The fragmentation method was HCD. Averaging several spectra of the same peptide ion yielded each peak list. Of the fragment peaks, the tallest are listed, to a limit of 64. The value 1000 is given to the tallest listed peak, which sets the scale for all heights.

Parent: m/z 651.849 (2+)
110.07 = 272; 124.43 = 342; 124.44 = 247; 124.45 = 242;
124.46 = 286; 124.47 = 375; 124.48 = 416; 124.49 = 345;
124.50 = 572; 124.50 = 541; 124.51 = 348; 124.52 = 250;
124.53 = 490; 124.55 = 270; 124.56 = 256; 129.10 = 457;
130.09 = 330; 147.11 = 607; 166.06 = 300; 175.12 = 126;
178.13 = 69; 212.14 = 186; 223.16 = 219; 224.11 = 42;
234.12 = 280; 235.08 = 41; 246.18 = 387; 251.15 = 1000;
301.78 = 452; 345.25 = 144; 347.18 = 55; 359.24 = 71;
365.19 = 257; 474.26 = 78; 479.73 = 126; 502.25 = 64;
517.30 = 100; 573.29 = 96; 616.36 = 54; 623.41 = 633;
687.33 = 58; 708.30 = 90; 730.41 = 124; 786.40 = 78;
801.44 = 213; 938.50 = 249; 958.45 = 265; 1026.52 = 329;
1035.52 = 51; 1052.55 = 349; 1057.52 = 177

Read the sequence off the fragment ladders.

Charge 2+ and m/z 651.849 put the neutral mass of the precursor at 1301.683 Da.

y series, read from the C-terminus, beginning at water plus a proton (19.018):
y1 147.11: +128.09 = K
y2 246.18: +99.07 = V
y3 345.25: +99.07 = V
y5 517.30: +172.05 = tentatively D + G, order unknown
y6 616.36: +99.06 = V
y7 730.41: +114.05 = N
y8 801.44: +71.03 = A
y9 938.50: +137.06 = H
y10 1052.55: +114.05 = N
End of the y ladder to MH+: 250.14 = tentatively H + L/I, order unknown

b ions: N-terminus first, starting mass one proton (1.007):
b2 251.15: +250.14 = tentatively H + L/I, order unknown
b3 365.19: +114.04 = N
b4 502.25: +137.06 = H
b5 573.29: +71.04 = A
b6 687.33: +114.04 = N
b7 786.40: +99.07 = V
b9 958.45: +172.05 = tentatively D + G, order unknown
b10 1057.52: +99.07 = V
What is left from the last b ion to MH+ less water: 227.16 = tentatively K + V, order unknown

These steps get as far as <gap 250.14>NHANV<gap 172.05>VVK, leaving the gaps open.

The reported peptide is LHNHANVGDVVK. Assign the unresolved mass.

- LH: calculated 250.143, observed 250.14
- GD: calculated 172.048, observed 172.05
Whole peptide: calculated 1301.684 Da, measured 1301.683.

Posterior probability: 0.99
Annotation: imm. H (110.07), y1-H2O (129.10), y1-NH3 (130.09), y1 (147.11), a2 (223.16), y2 (246.18), b2 (251.15), y3 (345.25), b3-H2O (347.18), b3 (365.19), a4 (474.26), b9++ (479.73), b4 (502.25), y5 (517.30), b5 (573.29), y6 (616.36), b6 (687.33), y7 (730.41), b7 (786.40), y8 (801.44), y9 (938.50), b9 (958.45), y10-NH3 (1035.52), y10 (1052.55), b10 (1057.52)